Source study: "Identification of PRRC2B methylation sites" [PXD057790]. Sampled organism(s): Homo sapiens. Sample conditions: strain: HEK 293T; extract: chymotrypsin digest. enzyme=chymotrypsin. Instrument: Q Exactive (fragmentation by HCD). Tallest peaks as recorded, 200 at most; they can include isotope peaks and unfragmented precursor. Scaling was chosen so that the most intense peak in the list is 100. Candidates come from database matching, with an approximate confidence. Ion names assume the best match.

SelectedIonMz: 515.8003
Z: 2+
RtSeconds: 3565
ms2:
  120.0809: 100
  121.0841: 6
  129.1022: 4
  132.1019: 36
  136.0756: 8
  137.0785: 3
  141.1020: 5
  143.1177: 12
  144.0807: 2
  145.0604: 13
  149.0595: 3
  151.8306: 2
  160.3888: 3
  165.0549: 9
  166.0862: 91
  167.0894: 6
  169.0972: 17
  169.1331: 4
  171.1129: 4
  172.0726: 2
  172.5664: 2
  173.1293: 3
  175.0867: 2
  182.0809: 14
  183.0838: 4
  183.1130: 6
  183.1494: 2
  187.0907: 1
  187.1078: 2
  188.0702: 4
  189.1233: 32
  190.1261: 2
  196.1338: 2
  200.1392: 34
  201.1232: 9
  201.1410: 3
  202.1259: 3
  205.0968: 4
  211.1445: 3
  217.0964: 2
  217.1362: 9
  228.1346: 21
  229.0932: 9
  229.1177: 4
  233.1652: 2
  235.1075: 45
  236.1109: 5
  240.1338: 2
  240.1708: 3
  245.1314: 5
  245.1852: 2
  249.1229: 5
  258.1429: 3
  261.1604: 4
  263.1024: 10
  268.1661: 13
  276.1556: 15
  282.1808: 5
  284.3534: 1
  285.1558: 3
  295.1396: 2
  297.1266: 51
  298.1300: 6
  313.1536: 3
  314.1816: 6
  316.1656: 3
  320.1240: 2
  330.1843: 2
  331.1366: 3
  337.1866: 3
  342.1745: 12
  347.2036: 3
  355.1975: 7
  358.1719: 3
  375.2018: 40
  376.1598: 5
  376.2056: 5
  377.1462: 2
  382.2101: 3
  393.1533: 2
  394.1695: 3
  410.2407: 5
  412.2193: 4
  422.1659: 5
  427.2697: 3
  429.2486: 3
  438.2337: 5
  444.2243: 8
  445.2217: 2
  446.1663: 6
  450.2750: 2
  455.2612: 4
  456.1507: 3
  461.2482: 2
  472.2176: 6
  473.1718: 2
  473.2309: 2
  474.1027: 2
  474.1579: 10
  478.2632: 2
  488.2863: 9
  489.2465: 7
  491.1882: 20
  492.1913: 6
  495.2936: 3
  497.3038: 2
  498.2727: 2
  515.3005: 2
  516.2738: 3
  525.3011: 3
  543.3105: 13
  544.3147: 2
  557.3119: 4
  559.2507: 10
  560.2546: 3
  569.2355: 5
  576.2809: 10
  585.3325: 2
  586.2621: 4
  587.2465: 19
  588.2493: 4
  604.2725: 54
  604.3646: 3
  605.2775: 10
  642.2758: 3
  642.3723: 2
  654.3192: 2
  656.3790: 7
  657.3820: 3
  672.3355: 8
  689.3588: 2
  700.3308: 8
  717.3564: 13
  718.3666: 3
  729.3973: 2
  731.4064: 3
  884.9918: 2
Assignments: 132.1019 -> y1; 189.1233 -> y2; 276.1556 -> y3; 543.3105 -> y6; 228.1346 -> b2; 375.2018 -> b3; 488.2863 -> b4; 656.3790 -> b6; 171.1129 -> y2-18; 258.1429 -> y3-18; 525.3011 -> y6-18; 358.1719 -> b3-17; 200.1392 -> a2; 347.2036 -> a3; 268.1661 -> int(PAV); 282.1808 -> int(LPA); 355.1975 -> int(PAVS); 412.2193 -> int(PAVSG); 429.2486 -> int(FLPA); 120.0809 -> F immonium; 121.0841 -> F immonium isotope; 190.1261 -> y2 isotope; 201.1410 -> a2 isotope; 376.2056 -> b3 isotope; 544.3147 -> y6 isotope; 657.3820 -> b6 isotope
Assignment: NLFLPAVSGL - 99%
Modified residues: none; Formula: C49H79N11O13; Calculated mass: 1029.5859 Da; Precursor error: +0.2 ppm; Backbone bonds with an ion: 7 of 9; From protein: Acyl-CoA dehydrogenase family member 11 (ACAD11, Q709F0)